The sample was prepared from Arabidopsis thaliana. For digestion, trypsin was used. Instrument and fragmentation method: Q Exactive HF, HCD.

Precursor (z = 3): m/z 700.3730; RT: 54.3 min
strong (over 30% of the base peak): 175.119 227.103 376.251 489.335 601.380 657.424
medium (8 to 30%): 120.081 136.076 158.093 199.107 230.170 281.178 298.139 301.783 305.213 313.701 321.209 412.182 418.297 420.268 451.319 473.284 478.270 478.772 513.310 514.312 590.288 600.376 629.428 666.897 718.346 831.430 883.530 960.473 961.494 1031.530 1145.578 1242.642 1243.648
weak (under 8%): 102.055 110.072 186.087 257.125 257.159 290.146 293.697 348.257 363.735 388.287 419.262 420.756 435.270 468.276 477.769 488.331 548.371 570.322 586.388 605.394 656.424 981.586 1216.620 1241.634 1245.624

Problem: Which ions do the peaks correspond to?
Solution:
E immonium	102.055
y1-NH3	158.093
y1	175.119
internal AN	186.087
internal PE-CO	199.107
internal PE	227.103
internal ANA	257.125
y2	290.146
internal APE	298.139
tag ion	305.213
a1	348.257
b1	376.251
internal PEAN	412.182
b2	489.335
b3	586.388
y5	590.288
a4	629.428
b4	657.424
y6	718.346
y7	831.430
y8	960.473

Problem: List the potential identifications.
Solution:
#1 [+304.2071]-ALPAPEANAELQSNVDR, 99%

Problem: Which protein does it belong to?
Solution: Probable serine/threonine-protein kinase At1g54610 (At1g54610, Q9ZVM9), residues 458 to 474.

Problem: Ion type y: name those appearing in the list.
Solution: y1, y2, y5, y6, y7 and y8.

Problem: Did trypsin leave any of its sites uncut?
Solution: No missed sites.

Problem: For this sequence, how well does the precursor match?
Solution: Expected m/z 700.3733; deviation -0.4 ppm.